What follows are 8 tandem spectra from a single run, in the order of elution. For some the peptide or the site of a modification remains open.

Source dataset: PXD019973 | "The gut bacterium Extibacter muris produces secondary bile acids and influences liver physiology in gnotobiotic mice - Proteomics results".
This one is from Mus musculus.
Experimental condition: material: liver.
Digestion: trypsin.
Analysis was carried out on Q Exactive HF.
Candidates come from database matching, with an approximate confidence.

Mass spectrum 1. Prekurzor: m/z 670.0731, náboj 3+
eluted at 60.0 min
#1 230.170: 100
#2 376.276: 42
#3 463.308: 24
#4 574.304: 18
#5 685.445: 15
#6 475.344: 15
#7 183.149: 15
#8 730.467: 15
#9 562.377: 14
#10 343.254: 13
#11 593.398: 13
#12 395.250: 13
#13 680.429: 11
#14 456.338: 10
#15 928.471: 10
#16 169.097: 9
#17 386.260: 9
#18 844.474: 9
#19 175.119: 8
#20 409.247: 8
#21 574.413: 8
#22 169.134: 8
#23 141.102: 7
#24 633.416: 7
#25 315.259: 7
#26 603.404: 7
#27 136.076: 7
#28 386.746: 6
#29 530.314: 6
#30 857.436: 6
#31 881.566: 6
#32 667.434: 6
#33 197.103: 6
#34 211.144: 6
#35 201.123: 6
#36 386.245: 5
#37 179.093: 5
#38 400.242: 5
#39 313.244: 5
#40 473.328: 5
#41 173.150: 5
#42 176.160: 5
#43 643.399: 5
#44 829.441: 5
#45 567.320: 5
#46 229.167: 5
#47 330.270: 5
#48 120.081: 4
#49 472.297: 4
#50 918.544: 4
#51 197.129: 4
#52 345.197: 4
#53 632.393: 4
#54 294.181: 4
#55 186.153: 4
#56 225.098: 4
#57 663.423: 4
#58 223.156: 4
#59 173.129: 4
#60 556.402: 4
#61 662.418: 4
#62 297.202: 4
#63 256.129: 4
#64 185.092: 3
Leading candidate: (+229.16)-ILHSHISDTSIVVK(+229.16) with an M+1 precursor
Confidence: confident
Formula: C85[13C]8H157N21[15N]2O25
Explained intensity: 42%
Bonds covered: 8 of 13
Observed mass: 2007.197 Da (M+1 peak)
Order taken from the database: I6-I11
Peak labels: {"cleaved tag": 230.170, "b3^2": 297.202, "a1": 315.259, "b1": 343.254, "y1": 376.276, "b5-18^2": 400.242, "b5^2": 409.247, "b2": 456.338, "y2": 475.344, "y8-18^2": 530.314, "y3-18": 556.402, "y3": 574.413, "b3": 593.398, "b4-18": 662.418, "b4-18 isotope": 663.423, "b4": 680.429}

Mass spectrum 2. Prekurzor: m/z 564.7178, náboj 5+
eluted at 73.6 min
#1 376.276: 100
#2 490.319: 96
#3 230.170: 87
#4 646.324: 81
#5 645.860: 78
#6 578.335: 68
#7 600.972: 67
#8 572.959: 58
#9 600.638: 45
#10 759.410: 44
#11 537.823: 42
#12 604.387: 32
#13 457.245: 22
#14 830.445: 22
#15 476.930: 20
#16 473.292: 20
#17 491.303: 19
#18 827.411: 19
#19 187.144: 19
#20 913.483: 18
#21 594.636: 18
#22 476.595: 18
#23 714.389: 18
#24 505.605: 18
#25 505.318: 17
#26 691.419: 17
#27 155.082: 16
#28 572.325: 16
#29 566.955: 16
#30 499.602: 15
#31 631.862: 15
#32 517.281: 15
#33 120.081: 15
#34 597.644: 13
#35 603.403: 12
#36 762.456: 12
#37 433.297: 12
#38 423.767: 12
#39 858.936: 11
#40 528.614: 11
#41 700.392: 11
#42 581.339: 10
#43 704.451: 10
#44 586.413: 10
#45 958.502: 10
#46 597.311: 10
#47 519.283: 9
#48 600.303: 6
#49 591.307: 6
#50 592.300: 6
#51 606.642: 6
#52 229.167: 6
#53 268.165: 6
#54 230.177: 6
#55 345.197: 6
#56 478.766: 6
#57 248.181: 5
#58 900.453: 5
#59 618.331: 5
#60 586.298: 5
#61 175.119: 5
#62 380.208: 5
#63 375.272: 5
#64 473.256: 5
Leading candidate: (+229.16)-K(+229.16)VC(+57.02)IDSEHSSDTLLATLNK(+229.16) with an M+1 precursor
Confidence: confident
Formula: C113[13C]12H211N28[15N]3O39S
Explained intensity: 44%
Bonds covered: 12 of 18
Protein: Copper transport protein ATOX1 (Atox1, O08997)
Position in protein: 39-57
Observed mass: 2818.553 Da (M+1 peak)
Order taken from the database: K1-C3, I4-D5, S10-D11, L13-A15
Peak labels: {"cleaved tag": 230.170, "y1": 376.276, "b3^2": 423.767, "y2-17": 473.292, "b8^3": 476.595, "b8^3 isotope": 476.930, "y2": 490.319, "b9^3": 505.605, "b5^2": 537.823, "b11^3": 572.959, "b6^2": 581.339, "y3": 603.403, "b12^3": 606.642, "b7^2": 645.860, "y4": 704.451, "b8^2": 714.389, "b11^2": 858.936, "b12-18^2": 900.453}

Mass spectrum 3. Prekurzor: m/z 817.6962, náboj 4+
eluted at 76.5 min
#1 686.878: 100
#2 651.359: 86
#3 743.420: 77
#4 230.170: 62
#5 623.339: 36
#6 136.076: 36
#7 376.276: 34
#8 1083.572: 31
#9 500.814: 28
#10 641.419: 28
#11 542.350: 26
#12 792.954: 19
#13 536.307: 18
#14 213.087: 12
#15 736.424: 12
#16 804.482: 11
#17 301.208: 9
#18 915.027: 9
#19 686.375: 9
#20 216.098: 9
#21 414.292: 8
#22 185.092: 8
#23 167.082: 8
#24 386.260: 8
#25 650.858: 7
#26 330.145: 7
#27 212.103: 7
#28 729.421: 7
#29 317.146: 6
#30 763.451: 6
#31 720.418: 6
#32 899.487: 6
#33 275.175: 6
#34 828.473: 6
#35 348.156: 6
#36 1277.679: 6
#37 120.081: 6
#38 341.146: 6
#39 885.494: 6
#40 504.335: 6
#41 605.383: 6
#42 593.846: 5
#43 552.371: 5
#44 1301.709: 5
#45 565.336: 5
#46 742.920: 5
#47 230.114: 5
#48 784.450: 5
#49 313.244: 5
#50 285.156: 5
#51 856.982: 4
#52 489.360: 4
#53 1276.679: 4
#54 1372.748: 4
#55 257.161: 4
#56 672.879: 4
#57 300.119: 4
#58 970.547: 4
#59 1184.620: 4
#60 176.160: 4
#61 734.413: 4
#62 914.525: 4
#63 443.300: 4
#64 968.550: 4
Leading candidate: (+229.16)-AIQVYYNP(+15.99)DQPPK(+229.16)PGMIDSATQK(+229.16) with an M+3 precursor
Confidence: leaning
Not ruled out: (+229.16)-AIQVYYNPDQP(+15.99)PK(+229.16)PGMIDSATQK(+229.16) with an M+3 precursor (doubtful); (+229.16)-AIQVYYNPDQPP(+15.99)K(+229.16)PGMIDSATQK(+229.16) with an M+3 precursor (doubtful); (+229.16)-AIQVYYNPDQPPK(+229.16)P(+15.99)GMIDSATQK(+229.16) with an M+3 precursor (doubtful)
Localization is not certain.
Protein: Fibrinogen gamma chain (Fgg, Q8VCM7)
Position in protein: 88-110
Observed mass: 3266.756 Da (M+3 peak)
Peak labels, taking the likeliest candidate: {"Y immonium": 136.076, "cleaved tag": 230.170, "b1": 301.208, "int. DQP": 341.146, "y1": 376.276, "b2": 414.292, "y2": 504.335, "b3": 542.350, "int. PPK(+229.16)": 552.371, "y3": 605.383, "b4": 641.419, "y5": 763.451, "b5": 804.482, "y13^2": 914.525, "y13^2 isotope": 915.027, "y10": 1276.679, "y10 isotope": 1277.679}

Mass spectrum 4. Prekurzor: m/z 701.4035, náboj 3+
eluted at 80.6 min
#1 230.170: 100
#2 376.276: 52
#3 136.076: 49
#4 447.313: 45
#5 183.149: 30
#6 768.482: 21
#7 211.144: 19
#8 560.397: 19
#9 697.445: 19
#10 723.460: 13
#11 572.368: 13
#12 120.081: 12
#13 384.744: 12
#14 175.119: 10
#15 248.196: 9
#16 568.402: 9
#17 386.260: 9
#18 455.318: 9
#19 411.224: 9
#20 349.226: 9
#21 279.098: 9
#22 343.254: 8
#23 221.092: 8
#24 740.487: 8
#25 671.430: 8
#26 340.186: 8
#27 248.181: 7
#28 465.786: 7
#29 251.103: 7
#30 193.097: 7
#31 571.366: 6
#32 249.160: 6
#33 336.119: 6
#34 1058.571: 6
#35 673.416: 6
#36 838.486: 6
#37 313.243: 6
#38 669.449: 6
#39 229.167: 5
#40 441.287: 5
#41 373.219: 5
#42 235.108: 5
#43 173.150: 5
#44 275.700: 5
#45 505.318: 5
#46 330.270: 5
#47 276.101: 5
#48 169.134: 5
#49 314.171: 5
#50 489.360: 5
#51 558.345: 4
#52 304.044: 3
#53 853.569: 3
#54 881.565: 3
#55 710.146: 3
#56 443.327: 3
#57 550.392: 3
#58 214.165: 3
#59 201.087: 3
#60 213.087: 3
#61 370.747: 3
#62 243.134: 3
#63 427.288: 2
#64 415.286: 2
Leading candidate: K(+229.16)PLEALYGYDYLAK(+229.16)
Confidence: fairly confident
Formula: C95[13C]8H158N18[15N]2O26
Explained intensity: 75%
Bonds covered: 11 of 13
Protein: Serine hydrolase BPHL (Bphl, Q8R164)
Position in protein: 191-204
Observed mass: 2101.189 Da
Order taken from the database: K1-P2, G8-Y9
Peak labels: {"Y immonium": 136.076, "int. PL-28": 183.149, "int. YG-28": 193.097, "int. EA": 201.087, "int. PL": 211.144, "int. YG": 221.092, "cleaved tag": 230.170, "int. LE": 243.134, "int. YD-28": 251.103, "b3-18^2": 275.700, "int. YD": 279.098, "int. LEA": 314.171, "a1": 330.270, "int. GYD": 336.119, "int. PLE": 340.186, "b4^2": 349.226, "y1": 376.276, "b5^2": 384.744, "int. PLEA": 411.224, "b6^2": 441.287, "y2": 447.313, "b2": 455.318, "b3-18": 550.392, "y3": 560.397, "b3": 568.402, "a4": 669.449, "b4": 697.445, "y4": 723.460, "a5": 740.487, "b5": 768.482, "y5": 838.486, "a6": 853.569, "b6": 881.565, "y7": 1058.571}

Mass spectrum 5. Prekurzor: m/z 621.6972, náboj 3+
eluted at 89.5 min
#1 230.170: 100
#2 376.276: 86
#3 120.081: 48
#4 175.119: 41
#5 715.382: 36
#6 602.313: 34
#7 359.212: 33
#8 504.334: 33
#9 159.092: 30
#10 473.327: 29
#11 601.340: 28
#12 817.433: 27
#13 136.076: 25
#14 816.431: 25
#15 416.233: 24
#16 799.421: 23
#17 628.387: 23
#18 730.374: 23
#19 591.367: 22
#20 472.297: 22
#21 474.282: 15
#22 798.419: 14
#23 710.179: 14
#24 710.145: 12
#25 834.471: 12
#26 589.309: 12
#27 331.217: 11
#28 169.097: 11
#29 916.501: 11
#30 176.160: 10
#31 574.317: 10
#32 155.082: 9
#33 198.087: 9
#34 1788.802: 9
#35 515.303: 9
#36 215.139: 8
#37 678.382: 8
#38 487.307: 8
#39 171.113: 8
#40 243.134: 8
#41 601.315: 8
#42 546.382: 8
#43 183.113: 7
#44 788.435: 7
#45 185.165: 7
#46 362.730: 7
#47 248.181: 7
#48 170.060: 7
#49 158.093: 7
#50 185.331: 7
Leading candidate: (+229.16)-ELENTVLELSQK(+229.16) with an M+2 precursor
Confidence: confident
Formula: C76[13C]8H143N17[15N]2O27
Explained intensity: 48%
Bonds covered: 8 of 11
Protein: Golgin subfamily A member 4 (Golga4, Q91VW5)
Position in protein: 999-1010
Observed mass: 1862.070 Da (M+2 peak)
Order taken from the database: V6-L9
Peak labels: {"cleaved tag": 230.170, "a1": 331.217, "b1": 359.212, "y1": 376.276, "b2": 472.297, "y2-17": 487.307, "y2": 504.334, "y3": 591.367, "b3": 601.340, "b4": 715.382, "a5": 788.435, "b5-18": 798.419, "b5-18 isotope": 799.421, "b5": 816.431, "b5 isotope": 817.433}

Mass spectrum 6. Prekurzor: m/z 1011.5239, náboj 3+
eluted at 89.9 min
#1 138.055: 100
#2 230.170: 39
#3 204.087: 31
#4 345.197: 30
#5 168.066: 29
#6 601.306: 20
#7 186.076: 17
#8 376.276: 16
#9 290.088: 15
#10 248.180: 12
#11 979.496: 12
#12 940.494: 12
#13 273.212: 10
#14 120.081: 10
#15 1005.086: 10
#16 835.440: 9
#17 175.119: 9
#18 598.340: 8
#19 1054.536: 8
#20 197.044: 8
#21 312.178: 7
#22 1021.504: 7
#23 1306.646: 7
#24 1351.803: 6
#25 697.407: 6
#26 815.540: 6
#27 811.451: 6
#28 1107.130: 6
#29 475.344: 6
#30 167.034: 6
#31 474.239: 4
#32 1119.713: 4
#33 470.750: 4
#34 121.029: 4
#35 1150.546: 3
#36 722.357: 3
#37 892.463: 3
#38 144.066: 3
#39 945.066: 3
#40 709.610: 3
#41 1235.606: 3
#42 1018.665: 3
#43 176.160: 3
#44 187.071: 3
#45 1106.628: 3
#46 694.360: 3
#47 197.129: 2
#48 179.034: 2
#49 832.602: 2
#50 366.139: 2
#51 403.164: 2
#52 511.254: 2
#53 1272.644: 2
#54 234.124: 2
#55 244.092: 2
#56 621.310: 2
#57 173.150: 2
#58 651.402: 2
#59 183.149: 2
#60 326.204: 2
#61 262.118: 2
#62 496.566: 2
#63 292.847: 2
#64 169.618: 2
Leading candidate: (+229.16)-N(+0.98)EFTLGEEC(+57.02)ELETMTGEK(+229.16)VK(+229.16)
Confidence: fairly confident
Formula: C122[13C]12H217N26[15N]3O45S2
Explained intensity: 27%
Bonds covered: 14 of 19
Protein: Fatty acid-binding protein, liver (Fabp1, P12710)
Position in protein: 61-80
Observed mass: 3031.550 Da
Order taken from the database: C9-E12, T13-M14, G16-E17
Peak labels: {"F immonium": 120.081, "cleaved tag": 230.170, "b1": 345.197, "y1": 376.276, "b2": 474.239, "y2": 475.344, "b3": 621.310, "a4": 694.360, "b4": 722.357, "y3": 832.602, "b5": 835.440, "b6": 892.463, "y5": 1018.665, "b7": 1021.504, "y6": 1119.713, "b8": 1150.546, "y8": 1351.803}

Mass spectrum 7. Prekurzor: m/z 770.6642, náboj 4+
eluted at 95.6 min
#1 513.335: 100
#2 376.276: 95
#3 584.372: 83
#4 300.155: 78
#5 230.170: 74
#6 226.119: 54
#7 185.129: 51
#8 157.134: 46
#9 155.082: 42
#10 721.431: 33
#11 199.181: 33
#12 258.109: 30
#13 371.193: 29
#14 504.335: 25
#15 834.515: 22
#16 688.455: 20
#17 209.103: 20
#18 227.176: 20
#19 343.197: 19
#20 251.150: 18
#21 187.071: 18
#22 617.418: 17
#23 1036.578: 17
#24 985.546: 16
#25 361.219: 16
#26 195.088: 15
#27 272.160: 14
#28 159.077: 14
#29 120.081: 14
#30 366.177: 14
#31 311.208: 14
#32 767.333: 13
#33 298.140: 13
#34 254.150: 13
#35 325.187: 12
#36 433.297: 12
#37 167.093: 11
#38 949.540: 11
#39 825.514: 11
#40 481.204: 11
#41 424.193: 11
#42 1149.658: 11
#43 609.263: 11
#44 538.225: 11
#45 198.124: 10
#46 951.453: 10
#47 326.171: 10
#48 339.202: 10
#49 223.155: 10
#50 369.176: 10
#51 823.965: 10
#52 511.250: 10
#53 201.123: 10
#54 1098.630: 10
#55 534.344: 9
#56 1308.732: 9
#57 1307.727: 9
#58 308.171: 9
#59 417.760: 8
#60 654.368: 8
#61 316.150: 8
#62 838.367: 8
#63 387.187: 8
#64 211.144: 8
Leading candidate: IADALASAAGHLDDLPGALSALSDLHAHK(+229.16)
Confidence: fairly confident
Formula: C132[13C]4H220N37[15N]O43
Explained intensity: 76%
Bonds covered: 12 of 28
Protein: Alpha-globin (Hbat1, A8DUV1)
Position in protein: 63-91
Observed mass: 3078.628 Da
Order taken from the database: I1-A2, L5-L19, S20-A21
Peak labels: {"int. PG": 155.082, "a2": 157.134, "int. AS": 159.077, "int. GH-28": 167.093, "b2": 185.129, "int. AD": 187.071, "int. GH": 195.088, "int. LS": 201.123, "int. HA": 209.103, "int. LP": 211.144, "int. HL-28": 223.155, "int. PGA": 226.119, "cleaved tag": 230.170, "int. HL": 251.150, "int. ADA": 258.109, "a3": 272.160, "int. LSD-18": 298.140, "b3": 300.155, "int. GHL": 308.171, "int. LSD": 316.150, "int. DLP": 326.171, "int. LPGA": 339.202, "a4": 343.197, "y4^2": 361.219, "int. HLD": 366.177, "b4": 371.193, "y1": 376.276, "int. ALSD": 387.187, "y5^2": 417.760, "int. HLDD": 481.204, "y2": 513.335, "y3": 584.372, "y10^2": 654.368, "y4": 721.431, "y5": 834.515, "y6": 949.540, "y7": 1036.578, "y8": 1149.658, "y10": 1307.727, "y10 isotope": 1308.732}

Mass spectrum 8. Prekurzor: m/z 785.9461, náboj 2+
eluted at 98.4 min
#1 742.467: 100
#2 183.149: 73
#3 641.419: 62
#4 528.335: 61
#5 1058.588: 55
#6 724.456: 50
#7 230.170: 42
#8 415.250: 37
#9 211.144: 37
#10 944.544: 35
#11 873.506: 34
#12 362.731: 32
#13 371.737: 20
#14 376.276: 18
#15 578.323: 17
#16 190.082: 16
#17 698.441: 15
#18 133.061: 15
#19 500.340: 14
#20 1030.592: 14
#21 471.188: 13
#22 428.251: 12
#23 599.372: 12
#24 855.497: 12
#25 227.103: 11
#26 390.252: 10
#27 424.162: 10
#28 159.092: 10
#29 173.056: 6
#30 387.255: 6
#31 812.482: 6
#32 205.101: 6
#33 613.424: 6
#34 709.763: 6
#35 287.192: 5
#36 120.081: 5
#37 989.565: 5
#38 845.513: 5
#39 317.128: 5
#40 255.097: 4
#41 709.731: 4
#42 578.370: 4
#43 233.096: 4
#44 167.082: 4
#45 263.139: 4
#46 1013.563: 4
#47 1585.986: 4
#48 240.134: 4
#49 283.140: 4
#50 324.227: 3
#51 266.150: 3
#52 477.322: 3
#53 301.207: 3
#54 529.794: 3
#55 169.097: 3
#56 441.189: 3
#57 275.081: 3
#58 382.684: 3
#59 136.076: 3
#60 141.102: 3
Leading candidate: (+229.16)-GQILTMANPIIGN
Confidence: confident
Formula: C66[13C]4H120N17[15N]O20S
Explained intensity: 73%
Bonds covered: 10 of 12
Protein: Carbamoyl-phosphate synthase [ammonia], mitochondrial (Cps1, Q8C196)
Position in protein: 91-103
Observed mass: 1569.878 Da
Order taken from the database: P9-I11
Peak labels: {"y1": 133.061, "y2-17": 173.056, "int. PI-28": 183.149, "y2": 190.082, "int. TM-28": 205.101, "int. PI": 211.144, "cleaved tag": 230.170, "int. TM": 233.096, "int. ANP": 283.140, "b1": 287.192, "int. MAN": 317.128, "int. PII": 324.227, "a2": 387.255, "b2": 415.250, "a3": 500.340, "b3": 528.335, "a4": 613.424, "b4": 641.419, "b5-18": 724.456, "b5": 742.467, "a6": 845.513, "b6-18": 855.497, "b6": 873.506, "b7": 944.544, "a8": 1030.592, "b8": 1058.588}